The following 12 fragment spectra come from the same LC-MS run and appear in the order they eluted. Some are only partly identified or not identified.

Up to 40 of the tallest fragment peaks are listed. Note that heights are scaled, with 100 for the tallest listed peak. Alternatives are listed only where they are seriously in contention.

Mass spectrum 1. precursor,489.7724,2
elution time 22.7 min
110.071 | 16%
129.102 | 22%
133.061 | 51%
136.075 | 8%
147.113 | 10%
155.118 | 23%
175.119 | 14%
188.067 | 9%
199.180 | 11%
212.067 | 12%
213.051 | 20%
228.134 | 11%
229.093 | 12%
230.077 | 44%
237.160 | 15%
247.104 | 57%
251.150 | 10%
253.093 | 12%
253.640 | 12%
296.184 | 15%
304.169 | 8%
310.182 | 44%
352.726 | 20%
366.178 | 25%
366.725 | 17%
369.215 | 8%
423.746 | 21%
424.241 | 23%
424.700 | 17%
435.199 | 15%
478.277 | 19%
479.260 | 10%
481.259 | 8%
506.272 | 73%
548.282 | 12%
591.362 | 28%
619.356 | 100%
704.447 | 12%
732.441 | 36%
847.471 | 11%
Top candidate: [+26.0157]-VKDHLINN
How sure: 90%
Peak assignments:
- b5, 619.356
- b4, 506.272
- y2, 247.104
- y1, 133.061
- b5++, 310.182
- y2-NH3, 230.077
- b6, 732.441
- a5, 591.362
- int. DHL, 366.178
- b7++, 423.746
- a4, 478.277
- b6++, 366.725
- immonium H, 110.071
- b2-NH3, 237.160
- y2-H2O, 229.093
- int. DH, 253.093
- b4++, 253.640
- a6, 704.447
- int. IN, 228.134
- int. DHLI, 479.260
- int. HL, 251.150
- parent-NH3++, 481.259
- b3, 369.215

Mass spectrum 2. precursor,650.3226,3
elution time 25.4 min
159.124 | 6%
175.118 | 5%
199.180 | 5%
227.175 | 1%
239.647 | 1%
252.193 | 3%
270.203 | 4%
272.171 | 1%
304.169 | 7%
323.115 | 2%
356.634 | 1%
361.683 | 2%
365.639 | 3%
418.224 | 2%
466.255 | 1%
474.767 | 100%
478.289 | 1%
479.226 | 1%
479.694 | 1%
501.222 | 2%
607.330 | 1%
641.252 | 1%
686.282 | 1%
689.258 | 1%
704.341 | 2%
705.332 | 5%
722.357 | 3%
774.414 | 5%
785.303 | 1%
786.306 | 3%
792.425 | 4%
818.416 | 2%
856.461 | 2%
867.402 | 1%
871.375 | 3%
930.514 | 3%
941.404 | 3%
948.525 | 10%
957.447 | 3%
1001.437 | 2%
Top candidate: EKYDAEVYLLDFDLGR isolated at M+3
How sure: 35%
Peak assignments:
- y8++, 474.767
- y8, 948.525
- y5++, 304.169
- y6-NH3, 705.332
- y1, 175.118
- y8-H2O, 930.514
- y6, 722.357
- y7++, 418.224
- y7-NH3, 818.416
- y6++, 361.683
- y6-H2O, 704.341
- y5, 607.330
- y8-NH3++, 466.255

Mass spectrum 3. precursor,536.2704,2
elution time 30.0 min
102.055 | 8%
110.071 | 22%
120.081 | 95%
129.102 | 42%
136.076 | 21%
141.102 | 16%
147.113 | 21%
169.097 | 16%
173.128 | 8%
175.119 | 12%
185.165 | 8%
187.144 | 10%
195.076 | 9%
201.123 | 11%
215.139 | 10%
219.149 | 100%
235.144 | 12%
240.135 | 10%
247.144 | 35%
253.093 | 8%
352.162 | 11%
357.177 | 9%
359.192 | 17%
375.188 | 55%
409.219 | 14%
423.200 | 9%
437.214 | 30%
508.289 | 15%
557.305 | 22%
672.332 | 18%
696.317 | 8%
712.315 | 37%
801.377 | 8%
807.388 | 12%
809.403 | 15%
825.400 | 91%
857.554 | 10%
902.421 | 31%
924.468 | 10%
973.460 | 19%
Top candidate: FVLSYSP[+15.9949]DK
How sure: 70%
Peak assignments:
- a2, 219.149
- immonium F, 120.081
- y7, 825.400
- y3, 375.188
- y1-H2O, 129.102
- y6, 712.315
- b2, 247.144
- y1, 147.113
- immonium Y, 136.076
- y7-H2O, 807.388
- int. LS, 201.123
- y8, 924.468
- y3-H2O, 357.177
- int. LS-CO, 173.128

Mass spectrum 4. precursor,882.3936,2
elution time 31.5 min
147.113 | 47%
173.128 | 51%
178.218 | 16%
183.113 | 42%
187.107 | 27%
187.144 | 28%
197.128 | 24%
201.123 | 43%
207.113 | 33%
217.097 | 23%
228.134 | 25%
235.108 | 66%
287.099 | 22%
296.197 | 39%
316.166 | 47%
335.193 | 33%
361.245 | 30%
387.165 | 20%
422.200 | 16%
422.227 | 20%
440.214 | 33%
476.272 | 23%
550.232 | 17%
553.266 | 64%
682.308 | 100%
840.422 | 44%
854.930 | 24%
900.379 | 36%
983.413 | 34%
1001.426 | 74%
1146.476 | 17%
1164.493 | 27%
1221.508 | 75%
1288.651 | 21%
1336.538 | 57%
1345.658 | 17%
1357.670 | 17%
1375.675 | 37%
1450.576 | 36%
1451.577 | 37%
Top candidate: VTLNDGYTW[+31.9898]EMSSTK
How sure: 90%
Peak assignments:
- y6, 682.308
- y10, 1221.508
- y8, 1001.426
- y5, 553.266
- y11, 1336.538
- a2, 173.128
- y1, 147.113
- b2, 201.123
- b2-H2O, 183.113
- b3-H2O, 296.197
- y12 13C, 1451.577
- y12, 1450.576
- y7, 900.379
- y8-H2O, 983.413
- y3, 335.193
- y9, 1164.493
- int. LN, 228.134
- int. NDG, 287.099
- y4, 422.227
- y9-H2O, 1146.476

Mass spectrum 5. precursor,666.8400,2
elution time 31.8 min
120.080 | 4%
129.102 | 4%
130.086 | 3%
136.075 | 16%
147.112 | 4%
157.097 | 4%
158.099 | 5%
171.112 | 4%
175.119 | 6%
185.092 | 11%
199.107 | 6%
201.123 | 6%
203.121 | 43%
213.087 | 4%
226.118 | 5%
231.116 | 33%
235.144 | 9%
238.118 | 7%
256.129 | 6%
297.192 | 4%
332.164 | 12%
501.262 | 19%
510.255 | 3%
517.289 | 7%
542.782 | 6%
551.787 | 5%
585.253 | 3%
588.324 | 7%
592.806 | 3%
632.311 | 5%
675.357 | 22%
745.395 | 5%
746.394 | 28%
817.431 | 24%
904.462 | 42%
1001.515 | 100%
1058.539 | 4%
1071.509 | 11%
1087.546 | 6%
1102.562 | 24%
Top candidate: MVTPSAASAGWVR
How sure: 99%
Peak assignments:
- y10, 1001.515
- a2, 203.121
- y9, 904.462
- b2, 231.116
- y7, 746.394
- y11, 1102.562
- y8, 817.431
- y6, 675.357
- y10++, 501.262
- b3, 332.164
- int. PS, 185.092
- y4, 517.289
- y5, 588.324
- int. PSA-H2O, 238.118
- y1, 175.119
- int. TP, 199.107
- int. PSA, 256.129
- int. VT, 201.123
- y11-H2O++, 542.782
- y11++, 551.787
- int. PS-CO, 157.097
- int. TP-CO, 171.112
- y12-NH3++, 592.806

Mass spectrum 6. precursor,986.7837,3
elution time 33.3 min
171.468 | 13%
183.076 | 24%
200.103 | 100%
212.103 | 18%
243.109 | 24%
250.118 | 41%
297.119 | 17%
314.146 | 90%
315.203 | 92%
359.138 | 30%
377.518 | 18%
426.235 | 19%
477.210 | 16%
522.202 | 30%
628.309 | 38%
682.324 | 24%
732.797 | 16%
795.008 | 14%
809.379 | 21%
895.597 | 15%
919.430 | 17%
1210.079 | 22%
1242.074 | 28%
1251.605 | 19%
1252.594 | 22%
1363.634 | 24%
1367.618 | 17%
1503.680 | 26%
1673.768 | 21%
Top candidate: AQNYPNM[+15.9949]YVSTGLHDSQVQYW[+15.9949]EPAK
How sure: 35%
Peak assignments:
- b2, 200.103
- y3, 315.203
- b3, 314.146
- y5-H2O, 628.309
- int. YPNM[+15.9949], 522.202
- int. PNM[+15.9949], 359.138
- y12, 1503.680
- b2-NH3, 183.076
- int. QN, 243.109
- y6, 809.379
- y14, 1673.768
- y10, 1251.605
- y4-H2O, 426.235
- int. PN, 212.103
- y7-H2O, 919.430
- b3-NH3, 297.119
- b4, 477.210

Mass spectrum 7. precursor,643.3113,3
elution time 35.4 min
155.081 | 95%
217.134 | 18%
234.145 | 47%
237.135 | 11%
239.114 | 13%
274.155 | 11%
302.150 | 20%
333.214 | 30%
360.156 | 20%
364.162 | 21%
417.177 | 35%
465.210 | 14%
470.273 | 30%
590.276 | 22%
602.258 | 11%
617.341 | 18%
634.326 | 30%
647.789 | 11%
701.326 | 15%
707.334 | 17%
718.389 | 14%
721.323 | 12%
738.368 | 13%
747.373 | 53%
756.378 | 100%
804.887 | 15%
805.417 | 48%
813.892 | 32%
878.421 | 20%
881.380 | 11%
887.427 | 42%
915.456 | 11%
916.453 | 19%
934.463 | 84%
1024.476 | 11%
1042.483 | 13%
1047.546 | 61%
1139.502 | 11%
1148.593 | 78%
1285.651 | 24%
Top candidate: none found

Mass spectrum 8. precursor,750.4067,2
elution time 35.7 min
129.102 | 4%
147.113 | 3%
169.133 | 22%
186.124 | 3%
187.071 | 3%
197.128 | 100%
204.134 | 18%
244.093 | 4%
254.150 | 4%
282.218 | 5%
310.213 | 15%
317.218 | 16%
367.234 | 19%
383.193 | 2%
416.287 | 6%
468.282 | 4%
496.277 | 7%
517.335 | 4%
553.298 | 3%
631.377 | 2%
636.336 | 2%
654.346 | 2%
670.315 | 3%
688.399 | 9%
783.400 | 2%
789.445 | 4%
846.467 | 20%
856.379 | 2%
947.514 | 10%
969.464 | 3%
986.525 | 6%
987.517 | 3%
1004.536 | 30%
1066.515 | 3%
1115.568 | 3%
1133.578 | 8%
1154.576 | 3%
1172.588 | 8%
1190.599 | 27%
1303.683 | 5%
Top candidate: [+26.0157]-IGIGEGTGTGNTVLGK
How sure: 80%
Peak assignments:
- b2, 197.128
- y11, 1004.536
- y13, 1190.599
- a2, 169.133
- y9, 846.467
- b4, 367.234
- y2, 204.134
- y3, 317.218
- b3, 310.213
- y10, 947.514
- y7, 688.399
- y12, 1133.578
- y13-H2O, 1172.588
- b5, 496.277
- y11-H2O, 986.525
- y4, 416.287
- a3, 282.218
- y14, 1303.683
- y8, 789.445
- int. GEG, 244.093
- y5, 517.335
- y1-H2O, 129.102
- a5, 468.282
- y11-NH3, 987.517
- y2-H2O, 186.124
- y12-H2O, 1115.568
- y1, 147.113
- int. GE, 187.071
- b6, 553.298
- b12-H2O, 1066.515
- b7-H2O, 636.336
- y6, 631.377
- b7, 654.346

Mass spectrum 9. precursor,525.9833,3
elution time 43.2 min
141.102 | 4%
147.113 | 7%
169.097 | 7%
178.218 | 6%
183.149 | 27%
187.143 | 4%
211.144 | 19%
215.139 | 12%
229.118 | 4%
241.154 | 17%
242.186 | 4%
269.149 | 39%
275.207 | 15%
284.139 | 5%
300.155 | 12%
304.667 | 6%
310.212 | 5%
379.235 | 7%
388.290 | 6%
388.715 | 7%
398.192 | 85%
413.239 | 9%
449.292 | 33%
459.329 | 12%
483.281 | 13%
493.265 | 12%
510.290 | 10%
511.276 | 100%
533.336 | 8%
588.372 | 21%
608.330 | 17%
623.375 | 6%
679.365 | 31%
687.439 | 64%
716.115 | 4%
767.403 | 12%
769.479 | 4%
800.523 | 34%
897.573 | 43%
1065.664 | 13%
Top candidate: [+26.0157]-LEELPAPIVEALKK
How sure: 90%
Peak assignments:
- b4, 511.276
- b3, 398.192
- y6, 687.439
- y8, 897.573
- b2, 269.149
- y7, 800.523
- y8++, 449.292
- b6, 679.365
- int. LP-CO, 183.149
- y5, 588.372
- int. LP, 211.144
- a2, 241.154
- b5, 608.330
- y2, 275.207
- a4, 483.281
- y10, 1065.664
- int. VEA, 300.155
- b4-H2O, 493.265
- y4, 459.329
- int. PIVEA, 510.290
- int. IVEA, 413.239
- y10++, 533.336
- int. PA, 169.097
- y1, 147.113
- int. LPAP, 379.235
- y3, 388.290
- int. PIVEAL, 623.375
- int. PIV, 310.212
- int. PA-CO, 141.102
- int. VE, 229.118
- int. LK, 242.186

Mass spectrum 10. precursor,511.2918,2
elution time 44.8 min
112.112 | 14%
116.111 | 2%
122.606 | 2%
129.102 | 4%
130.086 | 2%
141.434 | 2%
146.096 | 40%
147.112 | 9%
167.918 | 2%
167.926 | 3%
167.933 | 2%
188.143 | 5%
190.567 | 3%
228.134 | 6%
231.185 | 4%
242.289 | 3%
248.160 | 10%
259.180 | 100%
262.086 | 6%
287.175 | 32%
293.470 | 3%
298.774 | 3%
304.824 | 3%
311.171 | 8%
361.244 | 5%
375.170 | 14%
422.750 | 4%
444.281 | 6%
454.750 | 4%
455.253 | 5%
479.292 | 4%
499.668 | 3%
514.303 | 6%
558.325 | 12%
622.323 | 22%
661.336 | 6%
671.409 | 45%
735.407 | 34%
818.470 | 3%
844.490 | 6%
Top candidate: [+26.0157]-LFINM[+15.9949]ITK
How sure: 85%
Peak assignments:
- a2, 259.180
- y6-CH4SO, 671.409
- y6, 735.407
- b2, 287.175
- y5, 622.323
- a1, 112.112
- int. INM[+15.9949], 375.170
- y5-CH4SO, 558.325
- y2, 248.160
- y1, 147.112
- b5, 661.336
- int. NM[+15.9949], 262.086
- b4, 514.303
- int. IN, 228.134
- y4-CH4SO, 444.281
- y3, 361.244
- y1-H2O, 129.102
- parent-CH4SO++, 479.292
- y1-NH3, 130.086

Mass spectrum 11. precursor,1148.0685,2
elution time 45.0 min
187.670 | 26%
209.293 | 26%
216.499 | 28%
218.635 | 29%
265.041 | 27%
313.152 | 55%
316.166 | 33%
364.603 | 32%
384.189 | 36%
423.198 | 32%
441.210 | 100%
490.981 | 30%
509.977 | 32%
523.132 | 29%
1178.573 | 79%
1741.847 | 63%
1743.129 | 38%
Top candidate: [+42.0106]-AAQAGIPAFFTPAGYGTEVAEGK
How sure: 40%
Peak assignments:
- b5, 441.210
- y12, 1178.573
- y17, 1741.847
- b3, 313.152
- b4, 384.189
- int. PAF, 316.166
- b5-H2O, 423.198

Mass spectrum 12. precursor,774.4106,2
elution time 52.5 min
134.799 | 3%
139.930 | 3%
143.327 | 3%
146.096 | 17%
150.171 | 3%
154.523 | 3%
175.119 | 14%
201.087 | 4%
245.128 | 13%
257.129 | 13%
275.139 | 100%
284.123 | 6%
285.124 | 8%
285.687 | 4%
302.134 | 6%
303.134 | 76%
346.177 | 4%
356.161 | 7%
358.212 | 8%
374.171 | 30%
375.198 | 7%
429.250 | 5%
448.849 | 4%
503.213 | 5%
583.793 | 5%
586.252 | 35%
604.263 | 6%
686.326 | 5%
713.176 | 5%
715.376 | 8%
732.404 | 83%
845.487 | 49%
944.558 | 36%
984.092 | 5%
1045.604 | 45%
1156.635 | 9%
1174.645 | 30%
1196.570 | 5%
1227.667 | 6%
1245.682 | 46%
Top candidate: [+26.0157]-EFAETVIPFIAER
How sure: 80%
Peak assignments:
- a2, 275.139
- y6, 732.404
- b2, 303.134
- y7, 845.487
- y11, 1245.682
- y9, 1045.604
- y8, 944.558
- b5-H2O, 586.252
- b3, 374.171
- y10, 1174.645
- y1, 175.119
- int. PF, 245.128
- y10-H2O, 1156.635
- b2-H2O, 285.124
- y6-NH3, 715.376
- int. IPF, 358.212
- b3-H2O, 356.161
- y3, 375.198
- b5, 604.263
- int. AET-H2O, 284.123
- int. AET, 302.134
- y11-H2O, 1227.667
- b4, 503.213
- int. PFIA, 429.250
- a3, 346.177
- int. AE, 201.087

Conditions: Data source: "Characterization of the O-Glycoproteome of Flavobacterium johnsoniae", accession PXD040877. The sample analysed here came from Flavobacterium johnsoniae UW101. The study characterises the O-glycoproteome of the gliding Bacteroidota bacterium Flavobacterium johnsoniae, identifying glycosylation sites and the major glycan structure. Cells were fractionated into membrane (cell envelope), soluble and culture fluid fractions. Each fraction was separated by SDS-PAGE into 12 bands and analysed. The sample: strain: UW101; extract: SDS-PAGE gel bands, trypsin digest. The peptides result from digestion with trypsin. The peptides were measured on Orbitrap Fusion Lumos.